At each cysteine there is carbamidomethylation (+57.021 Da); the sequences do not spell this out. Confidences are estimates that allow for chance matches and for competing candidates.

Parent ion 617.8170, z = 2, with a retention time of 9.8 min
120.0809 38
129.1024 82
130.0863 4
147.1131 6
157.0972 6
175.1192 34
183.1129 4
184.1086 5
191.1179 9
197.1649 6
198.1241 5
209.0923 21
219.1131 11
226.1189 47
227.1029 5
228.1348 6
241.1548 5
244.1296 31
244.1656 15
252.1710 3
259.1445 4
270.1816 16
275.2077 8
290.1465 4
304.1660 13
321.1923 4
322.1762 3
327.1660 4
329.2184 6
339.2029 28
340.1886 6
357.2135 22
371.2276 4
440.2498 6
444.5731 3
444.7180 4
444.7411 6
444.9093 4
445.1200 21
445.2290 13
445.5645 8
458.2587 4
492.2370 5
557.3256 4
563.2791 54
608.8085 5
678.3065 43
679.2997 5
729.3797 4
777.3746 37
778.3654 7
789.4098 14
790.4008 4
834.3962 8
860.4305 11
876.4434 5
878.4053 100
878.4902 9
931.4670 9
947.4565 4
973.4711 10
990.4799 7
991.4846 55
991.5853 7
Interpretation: DKLTVDATTDR
Estimated probability: 99%
Competing matches: none close
Mods: none | Chemical formula: C50H87N15O21 | Theoretical neutral mass: 1233.6201 Da | Matched intensity: 36% | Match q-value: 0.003 | From protein: Inositol-1-monophosphatase (LOC111012748, A0A6J1CM74) | Protein positions: 206-216 | Measured neutral mass: 1233.619 Da | Order not fixed by the main ion series: D1-K2
Peak identities:
  175.1192 y1+
  226.1189 b2-H2O+
  227.1029 b2-NH3+
  244.1296 b2+
  290.1465 y2+
  329.2184 a3+
  339.2029 b3-H2O+
  340.1886 b3-NH3+
  357.2135 b3+
  440.2498 b4-H2O+
  458.2587 b4+
  492.2370 y4+
  557.3256 b5+
  563.2791 y5+
  608.8085 p-H2O++
  678.3065 y6+
  777.3746 y7+

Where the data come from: Material from Momordica cochinchinensis was analysed. The sample: material: seed; extract: purified legumain fraction, SDS-PAGE gel band. The protease here was trypsin. How were the spectra acquired? On LTQ Orbitrap Elite, using HCD.